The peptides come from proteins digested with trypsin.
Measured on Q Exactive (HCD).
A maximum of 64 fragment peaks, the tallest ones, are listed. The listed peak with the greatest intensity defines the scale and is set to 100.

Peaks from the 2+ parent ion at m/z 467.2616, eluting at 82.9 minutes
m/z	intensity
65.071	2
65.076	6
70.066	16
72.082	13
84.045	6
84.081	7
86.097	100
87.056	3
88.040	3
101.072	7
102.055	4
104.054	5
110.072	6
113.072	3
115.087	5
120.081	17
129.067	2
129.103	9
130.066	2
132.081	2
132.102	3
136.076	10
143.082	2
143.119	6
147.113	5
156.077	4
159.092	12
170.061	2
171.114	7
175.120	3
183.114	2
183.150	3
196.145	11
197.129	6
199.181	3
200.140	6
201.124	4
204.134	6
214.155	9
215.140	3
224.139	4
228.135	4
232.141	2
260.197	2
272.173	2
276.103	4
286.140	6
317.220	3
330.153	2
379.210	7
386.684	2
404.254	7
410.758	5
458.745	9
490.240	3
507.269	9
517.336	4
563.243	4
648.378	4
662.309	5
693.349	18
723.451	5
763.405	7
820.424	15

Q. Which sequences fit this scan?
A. LGDMLSLGK (99%)

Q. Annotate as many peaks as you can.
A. 86.097 immonium L/I, 820.424 y8, 129.103 y1-H2O, 458.745 precursor-NH3^2, 404.254 y4, 84.081 immonium K-NH3, 171.114 b2, 763.405 y7, 143.119 a2, 286.140 b3, 204.134 y2, 104.054 immonium M, 147.113 y1, 648.378 y6, 517.336 y5, 88.040 immonium D, 317.220 y3

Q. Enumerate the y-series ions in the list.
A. y1, y2, y3, y4, y5, y6, y7 and y8.

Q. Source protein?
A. Angiotensin-converting enzyme (NEMVEDRAFT_v1g190941, A7SKY7), residues 1009 to 1017.